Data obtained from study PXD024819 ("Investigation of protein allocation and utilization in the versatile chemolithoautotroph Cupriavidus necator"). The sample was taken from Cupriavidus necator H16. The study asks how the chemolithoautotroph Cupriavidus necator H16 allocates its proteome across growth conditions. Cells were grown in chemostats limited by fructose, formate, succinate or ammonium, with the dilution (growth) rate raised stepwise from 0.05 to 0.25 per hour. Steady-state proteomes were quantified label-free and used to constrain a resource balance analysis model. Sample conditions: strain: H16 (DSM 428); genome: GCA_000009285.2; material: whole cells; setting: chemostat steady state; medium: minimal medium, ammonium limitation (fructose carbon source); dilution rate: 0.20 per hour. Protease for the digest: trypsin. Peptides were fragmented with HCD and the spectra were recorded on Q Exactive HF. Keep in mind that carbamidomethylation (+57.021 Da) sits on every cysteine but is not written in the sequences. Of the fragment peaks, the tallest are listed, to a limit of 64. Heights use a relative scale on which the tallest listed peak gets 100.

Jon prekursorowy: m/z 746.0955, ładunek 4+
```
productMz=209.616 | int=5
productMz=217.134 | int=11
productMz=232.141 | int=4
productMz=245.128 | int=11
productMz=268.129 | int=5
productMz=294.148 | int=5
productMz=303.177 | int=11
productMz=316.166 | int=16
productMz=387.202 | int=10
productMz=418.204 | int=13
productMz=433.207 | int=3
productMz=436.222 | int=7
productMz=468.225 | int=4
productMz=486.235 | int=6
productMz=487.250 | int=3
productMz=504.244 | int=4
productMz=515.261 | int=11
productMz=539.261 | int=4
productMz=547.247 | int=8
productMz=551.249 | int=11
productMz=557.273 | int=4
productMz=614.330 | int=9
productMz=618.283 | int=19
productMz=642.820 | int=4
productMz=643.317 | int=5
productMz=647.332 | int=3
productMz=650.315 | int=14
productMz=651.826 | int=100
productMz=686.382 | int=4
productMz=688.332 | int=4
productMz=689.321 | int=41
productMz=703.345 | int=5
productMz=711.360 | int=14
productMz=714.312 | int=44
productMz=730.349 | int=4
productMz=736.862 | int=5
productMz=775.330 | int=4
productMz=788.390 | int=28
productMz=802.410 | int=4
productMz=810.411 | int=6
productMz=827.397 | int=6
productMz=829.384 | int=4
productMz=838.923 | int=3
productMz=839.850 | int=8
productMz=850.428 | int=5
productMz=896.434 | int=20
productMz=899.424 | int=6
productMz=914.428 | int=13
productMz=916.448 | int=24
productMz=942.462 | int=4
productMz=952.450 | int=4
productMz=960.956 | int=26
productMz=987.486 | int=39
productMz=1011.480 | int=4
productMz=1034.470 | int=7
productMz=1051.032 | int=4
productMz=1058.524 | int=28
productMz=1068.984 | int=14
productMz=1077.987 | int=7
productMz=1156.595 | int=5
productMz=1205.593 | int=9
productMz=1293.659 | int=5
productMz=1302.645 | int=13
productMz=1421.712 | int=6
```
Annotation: 714.312 y6 | 960.956 b19^2+ | 896.434 b18^2+ | 650.315 y6-CH4SO | 711.360 b14^2+ | 1068.984 b21-H2O^2+ | 914.428 y8 | 551.249 y5 | 436.222 y4 | 1034.470 b20^2+ | 1077.987 b21^2+ | 810.411 b16^2+ | 827.397 y7 | 1421.712 b14 | 294.148 y2 | 850.428 y8-CH4SO | 1156.595 b12 | 1293.659 b13 | 952.450 b19-NH3^2+ | 942.462 b10 | 829.384 b9 | 487.250 y5-CH4SO | 647.332 b13^2+ | 838.923 b17^2+
Matches: {"ADGSRVEGGITLHQPTGDEM(+15.99)SIYDAAM(+15.99)K": 0.99}
Chemical formula: C123H197N35O47S2 | Error: -0.5 ppm | Cleavages seen: 15 of 27 | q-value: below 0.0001 | From protein: Aconitate hydratase (acnA, Q0K8F1) | Taxon: Cupriavidus necator | Order not shown by the fragments: A1-G9, T11-L12, P15-T16, M27-K28